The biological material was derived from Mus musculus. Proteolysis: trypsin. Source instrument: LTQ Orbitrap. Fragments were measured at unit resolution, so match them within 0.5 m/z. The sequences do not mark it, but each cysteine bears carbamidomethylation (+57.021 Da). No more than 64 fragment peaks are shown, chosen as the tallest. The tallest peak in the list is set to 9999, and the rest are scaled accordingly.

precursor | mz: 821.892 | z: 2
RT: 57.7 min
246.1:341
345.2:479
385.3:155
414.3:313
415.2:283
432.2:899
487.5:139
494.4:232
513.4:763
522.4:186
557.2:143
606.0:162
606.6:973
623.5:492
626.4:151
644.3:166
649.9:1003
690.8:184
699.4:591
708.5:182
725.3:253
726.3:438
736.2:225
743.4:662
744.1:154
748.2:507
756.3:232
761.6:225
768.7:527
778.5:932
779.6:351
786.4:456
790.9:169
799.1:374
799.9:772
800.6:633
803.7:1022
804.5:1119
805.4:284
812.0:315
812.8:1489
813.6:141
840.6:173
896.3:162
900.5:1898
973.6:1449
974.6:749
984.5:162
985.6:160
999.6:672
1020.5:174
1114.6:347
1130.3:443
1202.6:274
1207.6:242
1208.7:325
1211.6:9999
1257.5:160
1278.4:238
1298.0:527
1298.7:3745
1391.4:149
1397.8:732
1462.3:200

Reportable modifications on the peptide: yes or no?
Yes. Modification list: a heavy SILAC label on R14.

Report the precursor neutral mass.
The m/z less the proton mass (1.00728), all multiplied by 2, is 1641.769 Da.

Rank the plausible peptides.
MNVSPDVNYEELAR[Label:13C(6)]
Est. probability: 0.99
Other possibilities: none close

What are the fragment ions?
* 494.4 = y4
* 623.5 = y5
* 786.4 = y6
* 900.5 = y7
* 999.6 = y8
* 1114.6 = y9
* 1211.6 = y10
* 606.6 = y10^2
* 1298.7 = y11
* 649.9 = y11^2
* 1397.8 = y12
* 699.4 = y12^2
* 756.3 = y13^2
* 246.1 = b2
* 345.2 = b3
* 432.2 = b4
* 644.3 = b6
* 743.4 = b7
* 1020.5 = b9
* 1278.4 = b11
* 414.3 = b4-18
* 725.3 = b7-18
* 726.3 = b7-17
* 812.8 = p-18^2

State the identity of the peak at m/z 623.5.
m/z 623.5 is labelled y5, which refers to the last 5 residues (EELAR), charge 1+.

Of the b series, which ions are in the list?
b2, b3, b4, b6, b7, b9 and b11.